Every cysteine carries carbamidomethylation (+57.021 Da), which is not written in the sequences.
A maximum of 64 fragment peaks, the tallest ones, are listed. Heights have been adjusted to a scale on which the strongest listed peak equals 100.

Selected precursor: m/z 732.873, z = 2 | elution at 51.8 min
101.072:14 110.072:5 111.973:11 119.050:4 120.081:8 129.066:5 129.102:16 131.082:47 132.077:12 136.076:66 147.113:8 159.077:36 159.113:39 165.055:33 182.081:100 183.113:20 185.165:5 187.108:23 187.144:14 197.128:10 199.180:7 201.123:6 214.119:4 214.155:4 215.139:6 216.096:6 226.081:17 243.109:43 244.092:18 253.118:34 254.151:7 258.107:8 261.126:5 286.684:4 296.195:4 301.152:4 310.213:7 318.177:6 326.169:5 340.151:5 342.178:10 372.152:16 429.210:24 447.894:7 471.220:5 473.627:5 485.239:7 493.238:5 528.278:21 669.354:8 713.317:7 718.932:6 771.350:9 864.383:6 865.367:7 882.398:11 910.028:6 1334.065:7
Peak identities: 182.081 = y1, 136.076 = Imm-Y, 159.113 = a2, 253.118 = y2, 429.210 = b4, 187.108 = b2, 528.278 = b5, 372.152 = internal NEQ, 101.072 = Imm-Q, 882.398 = b8-NH3, 342.178 = internal VNQ, 485.239 = internal NEQI, 471.220 = internal QVNE, 340.151 = y3, 301.152 = b3
Sequence: SVNQVNEQIISAY
Confidence in the match: 0.99
PTMs: none
Calculated mass: 1463.7256 Da
Share of listed intensity explained: 45%
Bonds covered: 7 of 12

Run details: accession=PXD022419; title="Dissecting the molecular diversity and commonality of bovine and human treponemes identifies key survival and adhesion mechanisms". Conditions of this sample: organism: Treponema pedis; material: cell pellet. Proteolytic enzyme: trypsin. Instrument | Q Exactive.